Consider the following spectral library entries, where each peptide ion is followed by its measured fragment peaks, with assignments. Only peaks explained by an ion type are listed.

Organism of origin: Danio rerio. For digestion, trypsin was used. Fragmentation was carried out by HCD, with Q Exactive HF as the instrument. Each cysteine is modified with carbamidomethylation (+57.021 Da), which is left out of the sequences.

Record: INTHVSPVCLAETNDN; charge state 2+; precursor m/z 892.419
(230.0773 | 32) y2-H2O+
(248.0867 | 51) y2+
(331.1277 | 36) internal-TND
(463.1792 | 50) y4+
(474.2025 | 30) internal-CLAE
(504.7499 | 29) b9++
(561.2973 | 35) b10++
(565.3120 | 91) b5+
(652.3425 | 100) b6+
(826.3929 | 30) b15++
(848.4513 | 69) b8+
(1008.4932 | 44) b9+
(1121.5684 | 40) b10+
(1192.6157 | 60) b11+
(1321.6486 | 65) b12+
Probability correct: 99%